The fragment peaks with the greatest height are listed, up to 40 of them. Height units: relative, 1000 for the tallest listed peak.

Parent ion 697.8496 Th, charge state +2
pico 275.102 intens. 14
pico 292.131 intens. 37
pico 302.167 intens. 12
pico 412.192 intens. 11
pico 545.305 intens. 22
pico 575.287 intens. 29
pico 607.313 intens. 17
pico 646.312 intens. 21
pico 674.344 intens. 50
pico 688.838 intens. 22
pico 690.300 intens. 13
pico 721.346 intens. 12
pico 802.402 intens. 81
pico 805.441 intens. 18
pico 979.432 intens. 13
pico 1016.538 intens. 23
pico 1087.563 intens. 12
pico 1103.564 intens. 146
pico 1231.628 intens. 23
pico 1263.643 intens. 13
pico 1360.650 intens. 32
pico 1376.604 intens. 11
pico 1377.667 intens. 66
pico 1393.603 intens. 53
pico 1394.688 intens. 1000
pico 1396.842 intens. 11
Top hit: YQSK[hydroxyisobutyryl]QEELQR
How sure: 90%
Lower-ranked matches: nothing close
Mods: hydroxyisobutyrylation on K4; Formula: C59H95N17O22; Explained intensity: 85%; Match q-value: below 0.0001; Observed mass: 1393.685 Da; Order taken from the database: L8-R10
Peak annotations:
545.305	y4
674.344	y5
802.402	y6
1016.538	y7
1103.564	y8
1231.628	y9
292.131	b2
721.346	b5
979.432	b7
607.313	y9-H2O(2+)
275.102	b2-NH3
575.287	b4-H2O
688.838	precursor-H2O(2+)
1394.688	precursor

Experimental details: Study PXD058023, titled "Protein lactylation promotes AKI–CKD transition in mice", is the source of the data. The origin of the sample is Mus musculus. The peptides result from digestion with trypsin. Note that the instrument was timsTOF Pro. Fragment m/z values are singly charged equivalents where a charge could be assigned, and as recorded otherwise.